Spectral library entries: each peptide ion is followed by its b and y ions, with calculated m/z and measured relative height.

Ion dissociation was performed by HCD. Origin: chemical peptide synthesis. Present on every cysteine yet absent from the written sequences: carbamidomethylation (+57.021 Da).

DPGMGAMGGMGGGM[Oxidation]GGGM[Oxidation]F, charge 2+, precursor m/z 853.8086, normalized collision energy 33
> 166.086,9.31 y1
> 213.087,25.93 b2
> 270.108,78.32 b3
> 313.122,56.64 y2
> 370.143,19.04 y3
> 401.149,14.29 b4
> 427.165,14.62 y4
> 458.170,21.02 b5
> 484.186,39.87 y5
> 529.208,76.03 b6
> 660.248,45.58 b7
> 717.269,18.96 b8
> 774.291,40.92 b9
> 905.331,44.58 b10
> 962.353,19.75 b11
> 1019.374,14.92 b12
> 1076.396,100.00 b13

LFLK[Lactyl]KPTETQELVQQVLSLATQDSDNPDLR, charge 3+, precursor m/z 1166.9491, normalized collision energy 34
> 175.119,47.61 y1
> 261.160,25.54 b2
> 288.203,100.00 y2
> 374.244,9.46 b3
> 403.230,9.87 y3
> 500.283,36.50 y4
> 574.360,27.17 b4
> 614.326,39.89 y5
> 694.377,28.12 b11²⁺
> 750.919,19.41 b12²⁺
> 816.385,34.94 y7
> 928.512,10.73 b15²⁺
> 931.412,29.05 y8
> 1029.598,12.62 b8
> 1160.518,55.76 y10
> 1231.555,68.51 y11
> 1344.639,17.76 y12
> 1431.671,35.33 y13
> 1544.755,24.71 y14
> 1599.899,12.70 b13
> 1643.823,13.98 y15

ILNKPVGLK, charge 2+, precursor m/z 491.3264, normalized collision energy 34
> 147.113,50.34 y1
> 227.175,26.73 b2
> 260.197,5.21 y2
> 317.218,13.00 y3
> 341.218,11.97 b3
> 378.242,19.59 y7²⁺
> 416.287,5.47 y4
> 434.784,33.98 y8²⁺
> 513.340,100.00 y5
> 641.434,27.42 y6
> 722.456,8.17 b7
> 755.477,94.43 y7
> 868.561,40.38 y8

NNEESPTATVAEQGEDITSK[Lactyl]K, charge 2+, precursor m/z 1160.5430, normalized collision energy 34
> 147.113,13.85 y1
> 229.093,100.00 b2
> 347.229,47.19 y2
> 358.136,88.87 b3
> 434.261,57.23 y3
> 487.178,18.40 b4
> 535.309,90.04 y4
> 574.210,10.02 b5
> 648.393,35.23 y5
> 763.420,32.86 y6
> 949.484,66.36 y8
> 1077.542,21.39 y9
> 1206.585,29.15 y10
> 1277.622,72.12 y11
> 1376.690,32.35 y12
> 1477.738,20.52 y13
> 1548.775,12.99 y14
> 1746.876,32.74 y16

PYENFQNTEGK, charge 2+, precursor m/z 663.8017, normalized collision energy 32
> 147.113,30.62 y1
> 204.134,98.93 y2
> 261.123,100.00 b2
> 333.177,22.38 y3
> 390.166,63.67 b3
> 412.201,1.36 y7²⁺
> 434.225,25.98 y4
> 504.209,24.67 b4
> 548.267,61.72 y5
> 651.277,15.88 b5
> 676.326,29.10 y6
> 779.336,4.80 b6
> 823.394,40.94 y7
> 893.379,3.47 b7
> 937.437,50.93 y8
> 994.427,1.07 b8
> 1066.480,35.33 y9
> 1123.469,1.31 b9
> 1229.543,2.62 y10

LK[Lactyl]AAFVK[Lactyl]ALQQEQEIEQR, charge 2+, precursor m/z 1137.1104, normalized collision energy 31
> 175.119,94.09 y1
> 303.178,10.78 y2
> 314.207,26.76 b2
> 385.245,35.67 b3
> 432.220,47.39 y3
> 456.282,28.66 b4
> 545.304,18.76 y4
> 603.350,2.59 b5
> 674.347,68.95 y5
> 702.419,100.00 b6
> 802.405,22.31 y6
> 902.535,7.35 b7
> 931.448,24.38 y7
> 973.572,10.91 b8
> 980.510,17.70 y16²⁺
> 1059.506,63.04 y8
> 1187.565,50.34 y9
> 1300.649,36.50 y10
> 1817.939,4.45 y14

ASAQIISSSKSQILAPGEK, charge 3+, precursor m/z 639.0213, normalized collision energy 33
> 147.113,31.37 y1
> 159.076,3.58 b2
> 167.092,2.93 y3²⁺
> 230.114,17.50 b3
> 307.679,4.76 y6²⁺
> 333.177,27.17 y3
> 358.172,17.40 b4
> 364.221,9.49 y7²⁺
> 471.256,8.99 b5
> 501.267,8.86 y5
> 614.351,100.00 y6
> 727.435,34.52 y7
> 1060.563,16.19 b11
> 1188.622,17.05 b12

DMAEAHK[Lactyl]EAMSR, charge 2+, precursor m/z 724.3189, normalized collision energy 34
> 175.119,21.20 y1
> 247.075,61.18 b2
> 262.151,12.57 y2
> 318.112,37.72 b3
> 393.191,11.57 y3
> 447.154,20.10 b4
> 464.229,36.13 y4
> 465.727,65.14 y7²⁺
> 501.245,36.77 y8²⁺
> 518.192,5.95 b5
> 565.767,14.47 y9²⁺
> 593.271,56.20 y5
> 601.285,47.51 y10²⁺
> 655.250,16.35 b6
> 666.805,24.83 y11²⁺
> 793.387,100.00 y6
> 855.367,10.53 b7
> 930.446,97.41 y7
> 984.409,10.63 b8
> 1001.483,71.53 y8
> 1055.446,7.75 b9
> 1130.526,44.97 y9
> 1186.487,4.35 b10
> 1201.563,33.74 y10
> 1332.604,2.60 y11

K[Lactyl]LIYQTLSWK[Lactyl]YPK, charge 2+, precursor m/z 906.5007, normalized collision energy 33
> 147.113,59.62 y1
> 244.166,53.52 y2
> 314.207,100.00 b2
> 407.229,26.00 y3
> 427.292,69.09 b3
> 607.345,50.54 y4
> 793.424,17.26 y5
> 880.456,24.68 y6
> 993.540,15.15 y7
> 1094.588,32.15 y8
> 1222.647,14.25 y9
> 1385.710,34.69 y10
> 1498.794,17.97 y11